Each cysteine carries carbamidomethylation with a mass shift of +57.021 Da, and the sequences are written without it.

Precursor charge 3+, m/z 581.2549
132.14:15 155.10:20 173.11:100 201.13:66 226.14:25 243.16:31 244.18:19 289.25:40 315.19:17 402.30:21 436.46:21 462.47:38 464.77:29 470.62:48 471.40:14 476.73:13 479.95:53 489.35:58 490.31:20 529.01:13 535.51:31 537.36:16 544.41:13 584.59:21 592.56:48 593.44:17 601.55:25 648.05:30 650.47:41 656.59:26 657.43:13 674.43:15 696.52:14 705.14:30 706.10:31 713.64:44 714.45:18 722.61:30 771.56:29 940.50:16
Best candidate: AENQNESS[+79.9663]QGKSIGGR
Match confidence: fair, 65%
Not ruled out: AENQNES[+79.9663]SQGKSIGGR (speculative, 30%)
These differ only in where the modification sits.
Taxon: Homo sapiens; Measured neutral mass: 1740.743 Da
Peaks accounted for, assuming the first:
132.14 15 ?
155.10 20 ?
173.11 100 a2
201.13 66 b2
226.14 25 ?
243.16 31 ?
244.18 19 ?
289.25 40 y3
315.19 17 b3
402.30 21 y4
436.46 21 y9-98^2
462.47 38 ?
464.77 29 ?
470.62 48 b8^2
471.40 14 ?
476.73 13 ?
479.95 53 y10-98^2
489.35 58 y5
490.31 20 y5 M+1
529.01 13 y10^2
535.51 31 ?
537.36 16 ?
544.41 13 y11-98^2
584.59 21 ?
592.56 48 ?
593.44 17 ?
601.55 25 y12-98^2
648.05 30 ?
650.47 41 y12^2
656.59 26 ?
657.43 13 ?
674.43 15 y7
696.52 14 ?
705.14 30 ?
706.10 31 ?
713.64 44 ?
714.45 18 ?
722.61 30 y14-98^2
771.56 29 y14^2
940.50 16 b8

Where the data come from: Sample from Homo sapiens. The sample: strain: HEK293T; material: cell lysate, soluble fraction; genotype: overexpression of SFB-tagged TLK1 wild type; treatment: bait SFB-TLK1; time: 24 hours after transfection; medium: DMEM with 10% fetal bovine serum; extract: tandem affinity purification (streptavidin, S-protein). Spectra from Orbitrap Fusion. Fragment masses are of low resolution, good to about 0.5 m/z.